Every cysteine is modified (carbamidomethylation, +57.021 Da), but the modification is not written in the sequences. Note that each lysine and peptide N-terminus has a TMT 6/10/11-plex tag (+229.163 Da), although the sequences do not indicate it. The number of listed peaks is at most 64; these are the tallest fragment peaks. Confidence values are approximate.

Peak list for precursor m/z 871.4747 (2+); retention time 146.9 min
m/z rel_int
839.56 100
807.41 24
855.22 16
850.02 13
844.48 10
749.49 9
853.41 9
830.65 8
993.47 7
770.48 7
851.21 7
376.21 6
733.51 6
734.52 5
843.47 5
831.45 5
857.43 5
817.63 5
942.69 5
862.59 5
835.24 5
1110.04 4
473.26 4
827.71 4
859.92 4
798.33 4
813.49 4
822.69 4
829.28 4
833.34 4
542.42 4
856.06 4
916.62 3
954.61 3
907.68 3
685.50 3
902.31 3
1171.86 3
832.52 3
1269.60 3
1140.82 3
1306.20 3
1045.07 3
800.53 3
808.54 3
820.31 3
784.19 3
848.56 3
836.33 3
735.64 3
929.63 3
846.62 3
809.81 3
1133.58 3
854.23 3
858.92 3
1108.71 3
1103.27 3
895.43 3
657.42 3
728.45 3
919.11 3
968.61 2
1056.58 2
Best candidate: QYLDEDM[+15.9949]LLK
Confidence: very likely
Mods: oxidation on M7; Formula: C72[13C]8H130N14[15N]2O24S; Cleavages seen: 2 of 9; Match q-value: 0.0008; Species: Mus musculus; Neutral mass: 1740.935 Da
Assigned peaks: 376.21: y1; 749.49: y4 or b4; 1108.71: y7

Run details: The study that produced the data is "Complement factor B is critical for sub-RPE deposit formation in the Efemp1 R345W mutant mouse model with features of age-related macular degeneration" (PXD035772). Taxonomy: Mus musculus. Protein digestion was performed with trypsin. Instrument used: Orbitrap Fusion Lumos. Fragmentation used: CID. Fragments were measured at unit resolution, so match them within 0.5 m/z.